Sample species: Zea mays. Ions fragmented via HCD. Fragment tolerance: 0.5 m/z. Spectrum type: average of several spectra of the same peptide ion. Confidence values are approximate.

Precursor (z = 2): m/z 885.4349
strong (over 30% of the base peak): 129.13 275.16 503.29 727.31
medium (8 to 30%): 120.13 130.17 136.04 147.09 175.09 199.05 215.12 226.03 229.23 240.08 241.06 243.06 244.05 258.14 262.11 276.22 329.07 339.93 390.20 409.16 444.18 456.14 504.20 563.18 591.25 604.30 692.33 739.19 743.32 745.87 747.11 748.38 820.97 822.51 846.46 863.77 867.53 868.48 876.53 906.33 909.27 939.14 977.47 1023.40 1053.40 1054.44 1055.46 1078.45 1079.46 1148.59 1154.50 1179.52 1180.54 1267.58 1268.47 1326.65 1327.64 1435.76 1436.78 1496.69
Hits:
- KEADFTTDDMILDKK, very high
Modifications: none
Molecular formula: C76H124N18O28S
Calculated mass: 1768.8553 Da
Share of listed intensity explained: 44%
Labelled peaks: 129.13 y1-H2O, 275.16 y2, 503.29 y4, 147.09 y1, 240.08 b2-H2O, 1267.58 b11, 444.18 b4, 1326.65 y11, 1078.45 y9, 563.18 a5, 876.53 prec-H2O²⁺, 390.20 y3, 1154.50 b10, 1179.52 y10, 1327.64 y11 13C, 329.07 b3, 120.13 immonium F, 1023.40 b9, 1268.47 b11 13C, 977.47 y8, 504.20 y4 13C, 692.33 b6, 258.14 b2, 591.25 b5